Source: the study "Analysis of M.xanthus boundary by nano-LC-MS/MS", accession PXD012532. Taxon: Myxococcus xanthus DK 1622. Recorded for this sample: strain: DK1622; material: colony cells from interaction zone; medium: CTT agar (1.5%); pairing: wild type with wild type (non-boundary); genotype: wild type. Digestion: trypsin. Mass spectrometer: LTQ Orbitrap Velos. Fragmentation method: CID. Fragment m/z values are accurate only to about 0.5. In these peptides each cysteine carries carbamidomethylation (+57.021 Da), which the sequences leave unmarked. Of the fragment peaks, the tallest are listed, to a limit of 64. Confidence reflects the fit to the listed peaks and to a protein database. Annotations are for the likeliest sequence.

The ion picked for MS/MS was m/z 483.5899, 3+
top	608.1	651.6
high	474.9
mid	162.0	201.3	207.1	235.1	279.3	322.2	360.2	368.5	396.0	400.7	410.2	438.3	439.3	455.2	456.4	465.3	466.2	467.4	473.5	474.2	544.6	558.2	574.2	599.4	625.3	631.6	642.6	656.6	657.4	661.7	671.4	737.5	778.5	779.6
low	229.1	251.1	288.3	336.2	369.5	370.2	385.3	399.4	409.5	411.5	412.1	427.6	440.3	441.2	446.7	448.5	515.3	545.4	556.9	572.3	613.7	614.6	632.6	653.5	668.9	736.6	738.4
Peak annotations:
207.1: a2
235.1: b2
360.2: y4
473.5: y5
544.6: y6
558.2: b5
608.1: y12^2
631.6: y7
632.6: y7 13C
651.6: y13^2
671.4: b6
778.5: y8
779.6: y8 13C
Assignment: FSADHLFSALGGVK - secure, 99%
Precursor error: +1.3 ppm
Backbone bonds with an ion: 8 of 13
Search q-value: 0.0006
Source protein: Transporter (MXAN_6976, Q1CWY2)
Location: 96-109
Species: Myxococcus xanthus
Measured neutral mass: 1447.748 Da
Specificity: one end was not made by the enzyme
Order taken from the database: A3-H5, G11-K14